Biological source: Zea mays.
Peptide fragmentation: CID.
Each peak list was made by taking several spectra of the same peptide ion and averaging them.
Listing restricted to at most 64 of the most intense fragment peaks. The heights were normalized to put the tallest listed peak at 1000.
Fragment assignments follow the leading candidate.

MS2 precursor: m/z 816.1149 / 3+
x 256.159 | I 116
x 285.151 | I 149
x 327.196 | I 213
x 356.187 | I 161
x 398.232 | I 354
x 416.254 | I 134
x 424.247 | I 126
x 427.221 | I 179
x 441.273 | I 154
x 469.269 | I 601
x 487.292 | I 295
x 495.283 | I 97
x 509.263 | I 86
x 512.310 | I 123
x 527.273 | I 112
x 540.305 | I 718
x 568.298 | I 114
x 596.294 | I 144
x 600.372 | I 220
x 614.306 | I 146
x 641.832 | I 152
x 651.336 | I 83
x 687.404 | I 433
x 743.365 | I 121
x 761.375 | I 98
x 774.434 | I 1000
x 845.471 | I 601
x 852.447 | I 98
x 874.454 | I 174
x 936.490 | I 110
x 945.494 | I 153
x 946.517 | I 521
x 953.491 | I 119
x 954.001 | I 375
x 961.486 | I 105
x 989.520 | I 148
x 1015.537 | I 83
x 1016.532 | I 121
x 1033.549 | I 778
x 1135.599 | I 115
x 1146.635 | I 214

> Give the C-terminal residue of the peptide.
Arginine (R).

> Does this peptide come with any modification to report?
No, none.

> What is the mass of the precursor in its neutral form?
It comes to 2445.323 Da, via (m/z − 1.00728) × 3.

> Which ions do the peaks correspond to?
774.434 -> y7 | 1033.549 -> y10 | 540.305 -> b7 | 469.269 -> b6 | 845.471 -> y8 | 946.517 -> y9 | 687.404 -> y6 | 954.001 -> y19 2+ | 398.232 -> b5 | 487.292 -> y4 | 600.372 -> y5 | 1146.635 -> y11 | 327.196 -> b4 | 441.273 -> a6 | 945.494 -> y19-NH3 2+ | 285.151 -> int AAAA | 989.520 -> y20 2+ | 416.254 -> y3 | 512.310 -> a7 | 953.491 -> b12 | 256.159 -> b3 | 1135.599 -> b14-H2O | 527.273 -> int PSGATL | 852.447 -> b11 | 1015.537 -> y10-H2O

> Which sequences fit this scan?
ALAAAAAPSGATLSFLSTASSLAQLR
P(correct): 99%

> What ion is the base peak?
The m/z 774.434 peak is y7, meaning the last 7 residues (SSLAQLR), charge 1+.

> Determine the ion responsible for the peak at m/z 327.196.
The peak at m/z 327.196 is assigned to b4, which represents the first 4 residues (ALAA), charge 1+.

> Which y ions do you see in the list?
y3, y4, y5, y6, y7, y8, y9, y10, y11, y19 and y20.

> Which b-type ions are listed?
b3, b4, b5, b6, b7, b11 and b12.